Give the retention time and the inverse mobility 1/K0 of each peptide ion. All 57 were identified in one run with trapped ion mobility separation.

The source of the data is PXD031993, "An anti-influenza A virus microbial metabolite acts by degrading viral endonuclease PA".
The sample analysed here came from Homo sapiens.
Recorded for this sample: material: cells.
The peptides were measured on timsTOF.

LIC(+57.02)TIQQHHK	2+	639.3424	8.7	0.980
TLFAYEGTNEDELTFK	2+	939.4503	64.7	1.157
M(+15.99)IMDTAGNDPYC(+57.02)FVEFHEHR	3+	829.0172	51.9	0.960
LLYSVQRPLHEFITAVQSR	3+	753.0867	66.1	0.962
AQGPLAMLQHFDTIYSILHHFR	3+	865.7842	86.0	1.089
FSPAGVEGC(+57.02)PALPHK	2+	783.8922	34.0	1.056
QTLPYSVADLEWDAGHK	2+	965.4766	62.1	1.174
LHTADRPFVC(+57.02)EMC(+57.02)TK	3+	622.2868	26.2	0.863
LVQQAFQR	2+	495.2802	19.5	0.834
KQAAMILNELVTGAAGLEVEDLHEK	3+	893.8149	78.1	1.151
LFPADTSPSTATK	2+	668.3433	29.6	0.958
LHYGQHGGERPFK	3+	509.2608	8.4	0.811
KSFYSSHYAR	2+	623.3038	9.0	0.962
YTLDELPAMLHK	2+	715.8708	59.4	1.035
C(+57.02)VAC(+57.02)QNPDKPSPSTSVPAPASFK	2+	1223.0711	33.1	1.286
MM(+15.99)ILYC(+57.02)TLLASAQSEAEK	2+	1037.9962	76.3	1.218
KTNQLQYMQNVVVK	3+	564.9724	37.8	0.826
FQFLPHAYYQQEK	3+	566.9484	48.0	0.937
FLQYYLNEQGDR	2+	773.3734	48.7	1.044
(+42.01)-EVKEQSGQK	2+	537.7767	31.7	0.895
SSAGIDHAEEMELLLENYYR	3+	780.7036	74.1	1.040
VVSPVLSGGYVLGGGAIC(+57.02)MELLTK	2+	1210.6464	85.8	1.330
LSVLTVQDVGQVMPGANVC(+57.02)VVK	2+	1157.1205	76.4	1.324
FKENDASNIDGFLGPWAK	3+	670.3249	66.9	0.896
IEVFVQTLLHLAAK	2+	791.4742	82.4	1.107
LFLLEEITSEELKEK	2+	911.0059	77.8	1.223
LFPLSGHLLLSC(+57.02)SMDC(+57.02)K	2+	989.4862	69.6	1.238
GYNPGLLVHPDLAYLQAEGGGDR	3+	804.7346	66.7	0.947
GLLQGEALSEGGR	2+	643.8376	36.8	0.949
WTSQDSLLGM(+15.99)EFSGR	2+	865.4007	57.2	1.086
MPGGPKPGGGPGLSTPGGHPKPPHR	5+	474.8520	14.3	0.860
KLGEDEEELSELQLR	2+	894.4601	47.1	1.114
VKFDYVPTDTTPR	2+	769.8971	37.2	1.102
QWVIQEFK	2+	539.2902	54.5	0.897
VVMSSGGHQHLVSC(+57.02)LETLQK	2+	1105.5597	36.9	1.297
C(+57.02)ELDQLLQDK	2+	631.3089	50.3	0.954
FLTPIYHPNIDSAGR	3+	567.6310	48.5	0.921
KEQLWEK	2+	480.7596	14.0	0.804
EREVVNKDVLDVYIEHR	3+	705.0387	42.5	0.937
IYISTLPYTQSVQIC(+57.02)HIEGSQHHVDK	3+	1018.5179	51.2	1.138
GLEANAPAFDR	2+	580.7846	32.3	0.920
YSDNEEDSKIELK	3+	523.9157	19.9	0.828
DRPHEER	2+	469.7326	1.7	0.799
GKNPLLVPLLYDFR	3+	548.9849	80.6	0.877
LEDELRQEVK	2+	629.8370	19.1	0.922
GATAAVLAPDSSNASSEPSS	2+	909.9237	33.0	1.084
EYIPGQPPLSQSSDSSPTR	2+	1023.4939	38.0	1.223
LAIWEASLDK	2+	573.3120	57.0	0.895
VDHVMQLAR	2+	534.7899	19.6	0.885
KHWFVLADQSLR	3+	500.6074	43.3	0.800
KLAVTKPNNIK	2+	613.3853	10.0	0.928
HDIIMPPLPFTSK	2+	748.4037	68.1	0.996
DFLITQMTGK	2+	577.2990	57.8	0.896
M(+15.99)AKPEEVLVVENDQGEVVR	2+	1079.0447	39.3	1.217
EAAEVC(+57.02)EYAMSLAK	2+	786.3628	54.2	1.097
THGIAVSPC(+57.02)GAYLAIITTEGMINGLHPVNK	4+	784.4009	80.4	1.006
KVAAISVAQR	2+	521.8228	13.7	0.862